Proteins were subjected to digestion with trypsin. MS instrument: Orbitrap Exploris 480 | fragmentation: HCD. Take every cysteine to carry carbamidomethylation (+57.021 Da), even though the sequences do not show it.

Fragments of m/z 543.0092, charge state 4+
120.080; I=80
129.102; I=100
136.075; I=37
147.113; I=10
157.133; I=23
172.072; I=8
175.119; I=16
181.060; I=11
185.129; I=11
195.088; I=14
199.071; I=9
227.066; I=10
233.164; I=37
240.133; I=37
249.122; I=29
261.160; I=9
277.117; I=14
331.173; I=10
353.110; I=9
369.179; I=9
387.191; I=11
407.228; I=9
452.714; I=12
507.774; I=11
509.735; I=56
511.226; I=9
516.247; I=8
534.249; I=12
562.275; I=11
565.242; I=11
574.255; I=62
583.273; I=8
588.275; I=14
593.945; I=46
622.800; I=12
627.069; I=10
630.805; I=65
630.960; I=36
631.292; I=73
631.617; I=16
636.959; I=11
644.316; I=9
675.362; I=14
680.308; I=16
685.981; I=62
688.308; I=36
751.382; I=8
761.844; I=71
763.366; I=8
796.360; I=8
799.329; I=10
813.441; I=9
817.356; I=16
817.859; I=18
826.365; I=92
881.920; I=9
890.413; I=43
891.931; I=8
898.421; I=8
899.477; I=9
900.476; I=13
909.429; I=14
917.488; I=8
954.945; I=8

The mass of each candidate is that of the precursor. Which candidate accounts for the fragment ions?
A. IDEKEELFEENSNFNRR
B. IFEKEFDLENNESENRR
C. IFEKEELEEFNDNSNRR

It is B, IFEKEFDLENNESENRR.

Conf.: 99%
Marked peaks:
826.365	y13(2+)
120.080	imm F
761.844	y12(2+)
630.805	y10(2+)
574.255	y9(2+)
685.981	y16(3+)
509.735	y8(2+)
593.945	y14(3+)
890.413	y14(2+)
233.164	a2
688.308	y11(2+)
249.122	internal FE-28
817.859	y13-17(2+)
175.119	y1
817.356	y13-18(2+)
909.429	b7
277.117	internal FE
452.714	y7(2+)
636.959	y15(3+)
331.173	y5(2+)
644.316	y5-17
261.160	b2